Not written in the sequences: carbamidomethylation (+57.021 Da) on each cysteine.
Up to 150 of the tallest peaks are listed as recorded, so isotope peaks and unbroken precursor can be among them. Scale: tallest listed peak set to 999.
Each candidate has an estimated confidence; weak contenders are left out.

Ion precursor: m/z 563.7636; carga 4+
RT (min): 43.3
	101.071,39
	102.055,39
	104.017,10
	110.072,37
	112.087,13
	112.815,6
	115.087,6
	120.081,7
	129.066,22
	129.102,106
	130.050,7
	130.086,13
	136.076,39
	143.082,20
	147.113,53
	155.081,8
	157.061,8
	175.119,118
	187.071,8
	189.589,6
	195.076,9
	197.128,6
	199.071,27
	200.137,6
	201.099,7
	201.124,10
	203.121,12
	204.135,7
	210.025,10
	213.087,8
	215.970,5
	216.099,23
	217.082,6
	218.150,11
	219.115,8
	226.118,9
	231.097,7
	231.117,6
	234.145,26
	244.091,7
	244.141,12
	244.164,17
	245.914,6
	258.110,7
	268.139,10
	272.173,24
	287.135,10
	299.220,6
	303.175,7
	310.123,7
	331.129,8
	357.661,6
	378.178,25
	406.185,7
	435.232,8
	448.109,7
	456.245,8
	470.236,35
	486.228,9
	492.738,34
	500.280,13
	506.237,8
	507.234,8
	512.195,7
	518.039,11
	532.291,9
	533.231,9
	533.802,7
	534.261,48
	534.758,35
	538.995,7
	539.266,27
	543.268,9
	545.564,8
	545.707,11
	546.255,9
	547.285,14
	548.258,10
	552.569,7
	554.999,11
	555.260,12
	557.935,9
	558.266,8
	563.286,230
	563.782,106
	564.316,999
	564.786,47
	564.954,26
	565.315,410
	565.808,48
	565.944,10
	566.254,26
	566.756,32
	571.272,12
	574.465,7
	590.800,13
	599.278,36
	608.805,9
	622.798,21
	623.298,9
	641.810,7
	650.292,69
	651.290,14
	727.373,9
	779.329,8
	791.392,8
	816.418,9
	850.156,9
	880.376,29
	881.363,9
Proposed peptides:
  RSPEEKQEM(ox)LQTEGSQCAK | 99%
Theoretical neutral mass: 2251.0209 Da; Error: +2.0 ppm; Source protein: V-type proton ATPase subunit H (ATP6V1H, Q9UI12)
Fragment assignments: 101.071 immonium Q | 102.055 immonium E | 112.087 immonium R-NH3 | 129.102 y1-H2O | 130.086 y1-NH3 | 147.113 y1 | 200.137 y2-H2O | 201.124 y2-NH3 | 218.150 y2 | 244.141 b2 | 378.178 y3 | 470.236 b4 | 492.738 b8(2+) | 506.237 y4 | 566.254 b9(2+) | 566.756 b9(2+) 13C | 599.278 b5 | 622.798 b10(2+) | 623.298 b10(2+) 13C | 650.292 y6 | 651.290 y6 13C | 727.373 b6 | 779.329 y7 | 880.376 y8

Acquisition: The sample derives from Homo sapiens. The peptides come from proteins digested with trypsin. Ion dissociation was performed by HCD.